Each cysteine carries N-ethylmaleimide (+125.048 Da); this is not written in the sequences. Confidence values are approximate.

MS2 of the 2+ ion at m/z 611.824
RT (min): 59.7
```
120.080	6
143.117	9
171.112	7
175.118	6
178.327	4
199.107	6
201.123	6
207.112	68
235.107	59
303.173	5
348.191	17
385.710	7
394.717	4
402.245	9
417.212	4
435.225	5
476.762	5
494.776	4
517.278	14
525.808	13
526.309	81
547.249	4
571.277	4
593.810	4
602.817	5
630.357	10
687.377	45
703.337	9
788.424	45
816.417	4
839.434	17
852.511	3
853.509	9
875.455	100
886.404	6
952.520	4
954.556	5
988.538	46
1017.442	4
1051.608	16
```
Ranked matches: {"SFLSTGLDVQR": "99%"}
Modifications: none; Molecular formula: C53H87N15O18; Calculated monoisotopic mass: 1221.6354 Da; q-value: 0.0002; Precursor neutral mass: 1221.633 Da; Order not fixed by the main ion series: S1-F2
Peaks accounted for: 175.118 (y1); 303.173 (y2); 402.245 (y3); 517.278 (y4); 630.357 (y5); 687.377 (y6); 788.424 (y7); 394.717 (y7(2+)); 875.455 (y8); 988.538 (y9); 494.776 (y9(2+)); 235.107 (b2); 348.191 (b3); 435.225 (b4); 385.710 (y7-H2O(2+)); 417.212 (b4-H2O); 207.112 (a2); 602.817 (p-H2O(2+)); 143.117 (internal-GL-CO); 171.112 (internal-GL); 201.123 (internal-LS); 120.080 (immonium F)

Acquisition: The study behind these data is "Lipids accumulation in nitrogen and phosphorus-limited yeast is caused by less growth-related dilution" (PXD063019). The study's record names Yarrowia lipolytica and Rhodotorula toruloides. Experimental condition: strain: IFO0880; material: cells; method: label-free data-dependent acquisition, Orbitrap Fusion Lumos. The digestion used trypsin. Fragmentation method: HCD.